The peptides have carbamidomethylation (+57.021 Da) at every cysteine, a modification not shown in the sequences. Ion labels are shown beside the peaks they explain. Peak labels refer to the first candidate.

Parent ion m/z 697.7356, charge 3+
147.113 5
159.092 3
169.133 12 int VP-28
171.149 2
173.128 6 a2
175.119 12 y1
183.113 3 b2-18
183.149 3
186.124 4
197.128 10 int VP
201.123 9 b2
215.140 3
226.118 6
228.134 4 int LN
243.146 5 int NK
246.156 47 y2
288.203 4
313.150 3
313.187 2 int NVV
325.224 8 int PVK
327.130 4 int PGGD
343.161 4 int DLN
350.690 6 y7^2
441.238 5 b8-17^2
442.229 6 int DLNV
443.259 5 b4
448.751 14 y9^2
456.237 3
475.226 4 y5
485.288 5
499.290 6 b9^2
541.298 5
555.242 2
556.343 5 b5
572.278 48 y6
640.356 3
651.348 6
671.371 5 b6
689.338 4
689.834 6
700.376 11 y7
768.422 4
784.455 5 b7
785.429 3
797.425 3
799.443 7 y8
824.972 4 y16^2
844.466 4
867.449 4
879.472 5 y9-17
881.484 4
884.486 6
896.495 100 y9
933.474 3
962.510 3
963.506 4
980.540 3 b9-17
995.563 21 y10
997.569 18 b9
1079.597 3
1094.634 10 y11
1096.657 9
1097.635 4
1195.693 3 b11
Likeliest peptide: ISNKLDLNVVVPVKPGGDAR
Probability: 0.99
Other possibilities: none found
Modifications: none
Backbone bonds with an ion: 14 of 19
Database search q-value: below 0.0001
Precursor neutral mass: 2090.185 Da
Order not fixed by the main ion series: I1-S2, N3-K4, N8-V9, G16-D18

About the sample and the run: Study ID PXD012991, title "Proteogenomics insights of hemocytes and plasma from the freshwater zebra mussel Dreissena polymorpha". Species sampled: Dreissena polymorpha. The peptides come from proteins digested with trypsin. Acquired on Q Exactive.